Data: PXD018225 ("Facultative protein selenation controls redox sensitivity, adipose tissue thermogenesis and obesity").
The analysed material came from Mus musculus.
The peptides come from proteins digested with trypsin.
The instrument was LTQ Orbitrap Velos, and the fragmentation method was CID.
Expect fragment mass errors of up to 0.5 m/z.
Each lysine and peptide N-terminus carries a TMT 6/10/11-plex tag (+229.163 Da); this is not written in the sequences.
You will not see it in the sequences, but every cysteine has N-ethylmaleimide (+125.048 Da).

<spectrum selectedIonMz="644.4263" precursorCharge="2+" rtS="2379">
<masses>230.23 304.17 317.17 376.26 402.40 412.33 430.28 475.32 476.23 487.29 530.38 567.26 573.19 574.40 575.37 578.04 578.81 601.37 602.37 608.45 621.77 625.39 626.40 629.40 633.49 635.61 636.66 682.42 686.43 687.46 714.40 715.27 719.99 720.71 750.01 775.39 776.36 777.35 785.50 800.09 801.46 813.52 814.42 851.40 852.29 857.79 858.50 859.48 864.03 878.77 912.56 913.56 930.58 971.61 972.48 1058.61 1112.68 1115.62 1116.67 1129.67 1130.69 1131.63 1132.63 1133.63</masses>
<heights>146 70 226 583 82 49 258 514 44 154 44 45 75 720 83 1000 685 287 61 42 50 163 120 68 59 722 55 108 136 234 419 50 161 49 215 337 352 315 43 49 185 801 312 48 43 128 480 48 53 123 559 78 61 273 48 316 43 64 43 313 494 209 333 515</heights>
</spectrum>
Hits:
1. SLGNIVVK, 0.99
Elemental formula: C53[13C]8H108N12[15N]2O15
Calculated mass: 1286.8328 Da
Precursor mass error: +4.1 ppm
Bonds covered: 7 of 7
Protein match: Acyl-CoA synthetase short-chain family member 3, mitochondrial (Acss3, Q14DH7)
Location: 493-500
Protein's organism: Mus musculus
Measured neutral mass: 1286.838 Da
Peak labels: 317.17 b1 | 376.26 y1 | 402.40 a2 | 412.33 b2-H2O | 430.28 b2 | 475.32 y2 | 476.23 y2 isotope | 487.29 b3 | 574.40 y3 | 575.37 y3 isotope | 601.37 b4 | 602.37 b4 isotope | 635.61 p-H2O^2 | 686.43 a5 | 687.46 y4 | 714.40 b5 | 715.27 b5 isotope | 785.50 a6 | 801.46 y5 | 813.52 b6 | 814.42 b6 isotope | 858.50 y6 | 859.48 y6 isotope | 912.56 b7 | 913.56 b7 isotope | 971.61 y7 | 972.48 y7 isotope